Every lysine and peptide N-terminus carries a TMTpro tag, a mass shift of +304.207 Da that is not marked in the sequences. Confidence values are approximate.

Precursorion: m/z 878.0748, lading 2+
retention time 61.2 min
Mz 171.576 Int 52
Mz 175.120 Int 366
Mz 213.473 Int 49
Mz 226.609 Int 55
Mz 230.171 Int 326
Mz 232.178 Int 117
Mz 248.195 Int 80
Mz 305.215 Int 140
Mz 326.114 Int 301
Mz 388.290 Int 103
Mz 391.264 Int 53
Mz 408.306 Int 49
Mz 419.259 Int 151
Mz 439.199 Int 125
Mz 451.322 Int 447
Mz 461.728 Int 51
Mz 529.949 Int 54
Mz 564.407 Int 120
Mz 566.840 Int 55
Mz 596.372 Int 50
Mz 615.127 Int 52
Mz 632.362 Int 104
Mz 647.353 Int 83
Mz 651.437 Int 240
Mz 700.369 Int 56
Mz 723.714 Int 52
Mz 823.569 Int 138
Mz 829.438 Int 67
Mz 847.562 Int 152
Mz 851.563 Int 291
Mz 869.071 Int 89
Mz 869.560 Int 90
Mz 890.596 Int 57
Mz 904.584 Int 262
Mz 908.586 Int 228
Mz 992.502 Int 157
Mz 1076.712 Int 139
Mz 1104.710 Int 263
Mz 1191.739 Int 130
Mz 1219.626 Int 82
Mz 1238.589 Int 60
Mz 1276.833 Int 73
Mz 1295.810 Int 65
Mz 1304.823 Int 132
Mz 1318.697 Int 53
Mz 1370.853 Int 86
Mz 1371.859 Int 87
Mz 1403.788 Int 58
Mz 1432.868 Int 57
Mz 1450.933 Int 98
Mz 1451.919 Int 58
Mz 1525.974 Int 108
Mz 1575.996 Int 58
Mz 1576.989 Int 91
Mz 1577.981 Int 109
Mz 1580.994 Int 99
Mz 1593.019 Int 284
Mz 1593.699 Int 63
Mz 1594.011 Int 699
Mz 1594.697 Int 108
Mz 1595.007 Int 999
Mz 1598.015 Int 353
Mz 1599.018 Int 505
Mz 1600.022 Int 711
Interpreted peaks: 451.322 (y_1) | 564.407 (y_2) | 651.437 (y_3) | 847.562 (y_5) | 904.584 (y_6) | 419.259 (b_1) | 851.563 (b_2) | 908.586 (b_3) | 1104.710 (b_5) | 1191.739 (b_6) | 596.372 (b_6^2) | 1304.823 (b_7) | 391.264 (a_1) | 823.569 (a_2) | 1076.712 (a_5) | 1276.833 (a_7) | 869.071 (precursor-H2O^2) | 869.560 (precursor-NH3^2) | 305.215 (cleaved tag)
Call: NKGPVSIK
Confidence in the match: almost certain
Modifications: only the fixed ones; Monoisotopic mass: 1754.1236 Da; Error: +6.5 ppm; Backbone bonds with an ion: 6 of 7; Protein: Splicing factor 3A subunit 1 (Sf3a1, Q8K4Z5); Position in protein: 699-706; Protein's organism: Mus musculus; Precursor neutral mass: 1754.135 Da

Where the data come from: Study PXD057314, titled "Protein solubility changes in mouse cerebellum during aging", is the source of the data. Taxonomy: Mus musculus. The sample: run type: fraction series; material: cerebellum; fraction: 30. Proteolytic enzyme: trypsin. Instrument: Orbitrap Exploris 480; fragmentation: HCD.